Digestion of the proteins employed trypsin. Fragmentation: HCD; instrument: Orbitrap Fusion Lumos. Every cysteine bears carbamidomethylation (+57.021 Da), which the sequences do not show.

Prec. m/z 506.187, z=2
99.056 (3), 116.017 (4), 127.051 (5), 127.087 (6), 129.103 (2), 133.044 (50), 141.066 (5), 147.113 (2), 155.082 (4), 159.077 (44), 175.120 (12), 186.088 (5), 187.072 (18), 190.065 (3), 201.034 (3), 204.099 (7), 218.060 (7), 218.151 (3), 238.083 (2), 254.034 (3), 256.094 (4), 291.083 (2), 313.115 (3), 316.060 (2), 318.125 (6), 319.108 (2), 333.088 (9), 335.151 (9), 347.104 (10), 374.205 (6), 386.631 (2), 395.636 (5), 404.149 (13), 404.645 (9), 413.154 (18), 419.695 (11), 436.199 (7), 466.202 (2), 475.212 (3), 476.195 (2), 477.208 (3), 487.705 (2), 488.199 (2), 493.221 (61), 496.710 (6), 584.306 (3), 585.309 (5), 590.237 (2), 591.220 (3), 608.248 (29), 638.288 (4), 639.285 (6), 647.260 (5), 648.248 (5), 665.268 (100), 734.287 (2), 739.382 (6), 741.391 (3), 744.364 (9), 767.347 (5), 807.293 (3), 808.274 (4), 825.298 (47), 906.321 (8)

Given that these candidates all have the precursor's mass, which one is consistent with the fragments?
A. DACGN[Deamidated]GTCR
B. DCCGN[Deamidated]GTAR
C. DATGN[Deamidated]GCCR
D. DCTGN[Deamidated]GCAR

Option A. A count of matched b and y ions gives 10 for A, 1 for B, 5 for C and 1 for D.

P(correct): 0.99
Annotated peaks: y1 (175.120) | y2 (335.151) | y3 (436.199) | y4 (493.221) | y5 (608.248) | y6 (665.268) | y7 (825.298) | y7^2 (413.154) | b2 (187.072) | b3 (347.104) | y2-NH3 (318.125) | y4-H2O (475.212) | y4-NH3 (476.195) | y5-H2O (590.237) | y5-NH3 (591.220) | y6-H2O (647.260) | y6-NH3 (648.248) | y7-H2O (807.293) | y7-NH3 (808.274) | y7-H2O^2 (404.149) | y7-NH3^2 (404.645) | a2 (159.077) | a3 (319.108) | CG-CO internal (190.065) | CG internal (218.060) | CGN[Deamidated] internal (333.088) | immonium C(cam) (133.044)